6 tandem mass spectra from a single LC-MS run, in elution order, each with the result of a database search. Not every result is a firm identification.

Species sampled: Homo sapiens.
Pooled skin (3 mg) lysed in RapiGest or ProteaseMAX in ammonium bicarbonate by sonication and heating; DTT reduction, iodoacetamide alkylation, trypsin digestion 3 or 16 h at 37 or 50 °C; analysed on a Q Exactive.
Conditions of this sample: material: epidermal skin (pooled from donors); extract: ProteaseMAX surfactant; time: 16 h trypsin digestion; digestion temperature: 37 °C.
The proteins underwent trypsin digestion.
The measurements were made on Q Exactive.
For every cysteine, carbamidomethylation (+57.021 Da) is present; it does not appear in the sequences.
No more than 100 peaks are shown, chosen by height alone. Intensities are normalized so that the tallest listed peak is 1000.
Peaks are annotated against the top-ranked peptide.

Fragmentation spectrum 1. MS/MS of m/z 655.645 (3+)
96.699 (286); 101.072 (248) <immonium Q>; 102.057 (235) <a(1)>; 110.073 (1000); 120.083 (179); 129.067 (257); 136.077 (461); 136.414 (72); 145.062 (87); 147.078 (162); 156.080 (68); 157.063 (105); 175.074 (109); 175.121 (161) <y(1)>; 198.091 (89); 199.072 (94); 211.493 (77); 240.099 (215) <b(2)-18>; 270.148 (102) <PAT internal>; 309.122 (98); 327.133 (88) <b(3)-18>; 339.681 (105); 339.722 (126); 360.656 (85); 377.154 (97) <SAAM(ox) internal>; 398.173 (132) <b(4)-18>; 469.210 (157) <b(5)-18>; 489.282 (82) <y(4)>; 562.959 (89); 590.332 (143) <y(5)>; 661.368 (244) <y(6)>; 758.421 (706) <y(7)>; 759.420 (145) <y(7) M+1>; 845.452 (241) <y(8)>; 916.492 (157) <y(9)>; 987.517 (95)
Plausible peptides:
* EQSAAM(ox)SQEAASPATVQSR, probability 90%
Elemental formula: C77H129N25O33S
Matched intensity: 46%
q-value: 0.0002
Organism: Homo sapiens

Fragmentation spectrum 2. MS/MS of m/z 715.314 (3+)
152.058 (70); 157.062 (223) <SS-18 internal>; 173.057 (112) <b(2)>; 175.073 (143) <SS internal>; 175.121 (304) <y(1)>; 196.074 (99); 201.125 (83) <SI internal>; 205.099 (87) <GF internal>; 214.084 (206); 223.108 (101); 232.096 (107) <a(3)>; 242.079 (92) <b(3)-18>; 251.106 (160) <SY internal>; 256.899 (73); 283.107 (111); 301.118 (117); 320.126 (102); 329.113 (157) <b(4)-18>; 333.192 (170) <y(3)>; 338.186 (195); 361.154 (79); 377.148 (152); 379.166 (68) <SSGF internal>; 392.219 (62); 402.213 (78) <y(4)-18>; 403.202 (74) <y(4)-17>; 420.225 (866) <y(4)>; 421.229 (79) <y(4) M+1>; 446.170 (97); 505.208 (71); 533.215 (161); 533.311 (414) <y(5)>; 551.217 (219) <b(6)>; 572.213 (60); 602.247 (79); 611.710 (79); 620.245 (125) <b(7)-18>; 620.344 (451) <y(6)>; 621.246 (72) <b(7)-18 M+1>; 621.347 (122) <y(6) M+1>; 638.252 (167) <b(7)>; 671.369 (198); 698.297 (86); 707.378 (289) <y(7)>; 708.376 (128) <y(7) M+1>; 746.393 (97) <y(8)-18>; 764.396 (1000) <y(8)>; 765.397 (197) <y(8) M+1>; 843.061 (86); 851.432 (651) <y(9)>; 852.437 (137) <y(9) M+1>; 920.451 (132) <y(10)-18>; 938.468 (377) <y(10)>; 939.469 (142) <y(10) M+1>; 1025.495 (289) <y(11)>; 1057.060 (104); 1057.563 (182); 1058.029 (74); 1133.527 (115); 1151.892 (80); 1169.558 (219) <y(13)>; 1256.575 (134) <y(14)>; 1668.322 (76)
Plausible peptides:
* GDSSGFSSYSGSSSSGSSISSAR, probability 99%
Elemental formula: C84H130N26O40
Matched intensity: 74%
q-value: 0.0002
Organism: Homo sapiens

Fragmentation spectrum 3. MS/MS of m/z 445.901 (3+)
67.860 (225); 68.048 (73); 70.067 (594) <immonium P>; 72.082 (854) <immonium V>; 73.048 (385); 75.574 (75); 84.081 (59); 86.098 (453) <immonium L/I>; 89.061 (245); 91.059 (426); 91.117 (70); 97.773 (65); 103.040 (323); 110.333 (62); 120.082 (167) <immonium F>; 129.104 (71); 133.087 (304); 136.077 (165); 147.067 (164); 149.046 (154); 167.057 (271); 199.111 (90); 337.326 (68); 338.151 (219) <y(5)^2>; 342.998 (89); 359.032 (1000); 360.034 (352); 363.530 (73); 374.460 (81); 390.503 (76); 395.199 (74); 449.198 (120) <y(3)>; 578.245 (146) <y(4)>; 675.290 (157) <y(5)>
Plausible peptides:
* VTIFTVPENCR, probability 90%
Elemental formula: C58H94N16O18S
Matched intensity: 35%
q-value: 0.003
Organism: Homo sapiens

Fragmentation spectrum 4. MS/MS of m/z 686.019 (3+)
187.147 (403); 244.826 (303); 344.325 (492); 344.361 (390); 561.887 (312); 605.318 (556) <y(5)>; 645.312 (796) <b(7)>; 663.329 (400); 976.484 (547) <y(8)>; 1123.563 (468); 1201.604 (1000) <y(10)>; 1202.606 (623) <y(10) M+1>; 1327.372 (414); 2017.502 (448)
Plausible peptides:
* AM(ox)AGLGQPLPQEELDAMIR, probability 60%
* another sequence or form, probability 40%

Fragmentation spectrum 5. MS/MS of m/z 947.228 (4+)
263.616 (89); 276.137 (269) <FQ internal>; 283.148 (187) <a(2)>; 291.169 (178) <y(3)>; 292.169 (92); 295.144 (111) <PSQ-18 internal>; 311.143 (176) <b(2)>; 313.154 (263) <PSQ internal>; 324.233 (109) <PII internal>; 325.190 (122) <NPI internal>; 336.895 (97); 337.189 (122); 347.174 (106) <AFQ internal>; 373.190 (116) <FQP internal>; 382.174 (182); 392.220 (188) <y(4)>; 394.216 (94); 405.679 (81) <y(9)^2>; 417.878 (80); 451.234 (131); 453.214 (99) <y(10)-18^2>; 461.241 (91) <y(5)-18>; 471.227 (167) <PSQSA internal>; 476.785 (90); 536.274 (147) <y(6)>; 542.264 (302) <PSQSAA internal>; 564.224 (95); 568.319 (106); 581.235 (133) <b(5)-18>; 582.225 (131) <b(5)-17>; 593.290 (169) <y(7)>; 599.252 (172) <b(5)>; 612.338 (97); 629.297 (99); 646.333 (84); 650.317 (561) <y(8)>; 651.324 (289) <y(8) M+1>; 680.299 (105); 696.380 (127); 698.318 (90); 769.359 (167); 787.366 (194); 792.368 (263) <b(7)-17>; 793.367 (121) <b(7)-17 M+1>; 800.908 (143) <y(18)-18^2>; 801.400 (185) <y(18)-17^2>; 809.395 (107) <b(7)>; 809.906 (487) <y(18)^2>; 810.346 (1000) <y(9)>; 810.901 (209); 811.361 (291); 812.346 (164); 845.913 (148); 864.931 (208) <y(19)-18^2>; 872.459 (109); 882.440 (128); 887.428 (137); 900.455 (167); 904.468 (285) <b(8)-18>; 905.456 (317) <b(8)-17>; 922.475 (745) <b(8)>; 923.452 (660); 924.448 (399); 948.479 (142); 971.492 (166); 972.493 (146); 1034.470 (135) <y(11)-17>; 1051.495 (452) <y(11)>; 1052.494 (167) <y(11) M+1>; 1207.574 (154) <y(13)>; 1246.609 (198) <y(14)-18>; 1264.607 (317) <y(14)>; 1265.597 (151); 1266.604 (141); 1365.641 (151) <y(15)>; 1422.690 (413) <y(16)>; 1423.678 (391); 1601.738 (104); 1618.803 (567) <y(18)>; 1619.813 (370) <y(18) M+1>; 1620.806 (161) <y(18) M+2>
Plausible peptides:
* YFSSNPIIPSQSAASSAIAFQPVGTGGVQLCGGGSTGSK, probability 90%
Elemental formula: C164H257N45O56S
Matched intensity: 66%
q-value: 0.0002
Organism: Homo sapiens

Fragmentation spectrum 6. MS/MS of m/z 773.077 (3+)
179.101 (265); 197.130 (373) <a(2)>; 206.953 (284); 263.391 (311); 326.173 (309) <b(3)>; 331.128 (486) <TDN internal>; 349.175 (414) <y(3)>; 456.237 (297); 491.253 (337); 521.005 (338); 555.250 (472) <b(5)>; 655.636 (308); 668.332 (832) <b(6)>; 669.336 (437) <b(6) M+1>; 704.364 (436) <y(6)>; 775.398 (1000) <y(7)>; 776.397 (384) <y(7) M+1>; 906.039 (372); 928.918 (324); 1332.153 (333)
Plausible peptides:
* (pyro)-QITDNIFLTTAEVIAQQVSDK, probability 90%
Elemental formula: C102H165N25O36
Matched intensity: 62%
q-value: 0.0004
Organism: Homo sapiens